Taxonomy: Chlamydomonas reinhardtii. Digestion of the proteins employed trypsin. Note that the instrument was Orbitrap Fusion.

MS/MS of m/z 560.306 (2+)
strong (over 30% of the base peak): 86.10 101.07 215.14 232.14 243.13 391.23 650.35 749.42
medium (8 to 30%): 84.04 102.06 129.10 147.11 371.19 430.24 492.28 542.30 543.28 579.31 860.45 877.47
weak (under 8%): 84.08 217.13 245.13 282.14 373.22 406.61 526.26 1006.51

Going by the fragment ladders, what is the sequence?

The precursor's neutral mass is 1118.597 Da, given m/z 560.306 and charge 2+.

From the C-terminus, the y series, with water plus one proton (19.018) as its origin:
y1 147.11: +128.09 = K
y3 391.23: +244.12 = maybe F + P, or L/I + M; order not shown
y4 492.28: +101.05 = T
y5 579.31: +87.03 = S
y6 650.35: +71.04 = A
y7 749.42: +99.07 = V
y8 877.47: +128.05 = Q
y9 1006.51: +129.04 = E
From the last y ion to the intact peptide (MH+): 113.09 = L/I

In the b series, reading runs from the N-terminus and begins at a proton (1.007):
b2 243.13: +242.12 = maybe E + L/I, or K + N; order not shown
b3 371.19: +128.06 = Q

Result: LEQVAST(244.12 Da)K, incomplete where a mass is shown. Each L may be isoleucine.

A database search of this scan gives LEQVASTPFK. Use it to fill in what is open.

The gap of 244.12 is PF, calculated 244.121.
Calculated mass 1118.597 Da; observed 1118.597 Da.

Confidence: confident
Annotation: 147.11 -> y(1) | 391.23 -> y(3) | 492.28 -> y(4) | 579.31 -> y(5) | 650.35 -> y(6) | 749.42 -> y(7) | 877.47 -> y(8) | 1006.51 -> y(9) | 243.13 -> b(2) | 371.19 -> b(3) | 129.10 -> y(1)-H2O | 373.22 -> y(3)-H2O | 860.45 -> y(8)-NH3 | 430.24 -> y(8)-H2O^2 | 215.14 -> a(2) | 217.13 -> int. PF-CO | 245.13 -> int. PF | 84.04 -> imm. E-H2O | 84.08 -> imm. K-NH3 | 86.10 -> imm. L/I | 101.07 -> imm. Q | 102.06 -> imm. E